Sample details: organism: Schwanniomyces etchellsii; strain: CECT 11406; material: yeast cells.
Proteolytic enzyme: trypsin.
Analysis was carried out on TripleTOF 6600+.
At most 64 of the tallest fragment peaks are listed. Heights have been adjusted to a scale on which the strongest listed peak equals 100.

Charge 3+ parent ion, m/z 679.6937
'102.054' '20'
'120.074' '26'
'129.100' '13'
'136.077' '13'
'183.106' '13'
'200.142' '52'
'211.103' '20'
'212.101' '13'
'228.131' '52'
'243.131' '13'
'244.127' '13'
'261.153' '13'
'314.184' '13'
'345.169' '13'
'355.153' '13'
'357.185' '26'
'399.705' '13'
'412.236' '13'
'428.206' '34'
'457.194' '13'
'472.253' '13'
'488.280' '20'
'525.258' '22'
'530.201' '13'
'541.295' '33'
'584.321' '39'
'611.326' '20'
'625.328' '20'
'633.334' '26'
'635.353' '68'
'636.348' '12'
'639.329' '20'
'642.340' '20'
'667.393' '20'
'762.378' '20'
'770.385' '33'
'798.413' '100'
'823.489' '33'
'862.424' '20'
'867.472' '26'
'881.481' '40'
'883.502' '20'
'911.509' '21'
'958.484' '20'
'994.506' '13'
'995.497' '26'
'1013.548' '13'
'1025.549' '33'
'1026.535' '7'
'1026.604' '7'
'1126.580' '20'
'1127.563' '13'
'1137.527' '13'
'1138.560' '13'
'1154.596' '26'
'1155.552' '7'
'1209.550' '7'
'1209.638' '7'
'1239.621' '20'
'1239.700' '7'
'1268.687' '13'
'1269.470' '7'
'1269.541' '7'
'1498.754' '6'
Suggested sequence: NIEALTQLENLYFVQNK
Confidence in the match: secure, 99%
Elemental formula: C92H145N23O29
Monoisotopic mass: 2036.0579 Da
Precursor error: +0.7 ppm
Bond coverage: 11 of 16
Order not fixed by the main ion series: N1-I2, E3-A4, Q7-L8, V14-Q15, N16-K17
Ion assignments: 261.153 [y2 +NK], 488.280 [y4 +VQ], 635.353 [y5 +F], 798.413 [y6 +Y], 399.705 [y6++], 911.509 [y7 +L], 1025.549 [y8 +N], 1154.596 [y9 +E], 228.131 [b2 +NI], 428.206 [b4 +EA], 541.295 [b5 +L], 642.340 [b6 +T], 883.502 [b8 +QL], 1126.580 [b10 +EN], 244.127 [y2-NH3], 625.328 [b6-NH3], 994.506 [b9-H2O], 995.497 [b9-NH3], 200.142 [a2], 243.131 [IE internal], 102.054 [Imm-E], 136.077 [Imm-Y]